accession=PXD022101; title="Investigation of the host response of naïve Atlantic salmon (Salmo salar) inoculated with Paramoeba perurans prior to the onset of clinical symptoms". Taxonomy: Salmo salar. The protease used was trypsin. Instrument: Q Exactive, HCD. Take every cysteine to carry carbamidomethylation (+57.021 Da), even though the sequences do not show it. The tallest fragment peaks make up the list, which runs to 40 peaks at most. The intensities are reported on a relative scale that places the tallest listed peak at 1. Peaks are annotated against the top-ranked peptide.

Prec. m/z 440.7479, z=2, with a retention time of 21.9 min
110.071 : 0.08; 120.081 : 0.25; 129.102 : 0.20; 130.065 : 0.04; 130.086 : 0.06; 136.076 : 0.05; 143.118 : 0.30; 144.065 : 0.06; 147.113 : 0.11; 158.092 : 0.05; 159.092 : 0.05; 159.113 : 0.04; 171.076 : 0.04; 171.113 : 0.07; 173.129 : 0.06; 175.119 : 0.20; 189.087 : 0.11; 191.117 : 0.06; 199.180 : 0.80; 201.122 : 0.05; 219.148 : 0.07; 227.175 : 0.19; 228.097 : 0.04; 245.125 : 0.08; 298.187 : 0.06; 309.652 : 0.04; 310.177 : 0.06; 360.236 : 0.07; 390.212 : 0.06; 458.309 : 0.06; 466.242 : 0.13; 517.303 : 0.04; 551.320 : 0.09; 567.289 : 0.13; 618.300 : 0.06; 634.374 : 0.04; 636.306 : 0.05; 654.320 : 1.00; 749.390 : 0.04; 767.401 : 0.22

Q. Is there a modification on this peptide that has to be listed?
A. No reportable modification.

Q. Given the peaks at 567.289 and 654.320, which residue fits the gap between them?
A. A gap of 87.031 fits serine (S), residue mass 87.032.

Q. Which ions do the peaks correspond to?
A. y6 654.320; a2 199.180; Imm-F 120.081; y7 767.401; y1 175.119; b2 227.175; y5 567.289; y4 466.242; internal ST 189.087; y2-NH3 245.125; internal LS-CO 173.129; y1-NH3 158.092; internal LS 201.122; y6-H2O 636.306; y7-H2O 749.390; internal ST-H2O 171.076

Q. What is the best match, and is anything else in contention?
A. ILSTGFSR
ID confidence: high
Other possibilities: n/a

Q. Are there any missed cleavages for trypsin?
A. No site was missed.

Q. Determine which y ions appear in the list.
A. y1, y4, y5, y6 and y7.

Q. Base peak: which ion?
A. The ion y6 accounts for m/z 654.320: the last 6 residues (STGFSR), charge 1+.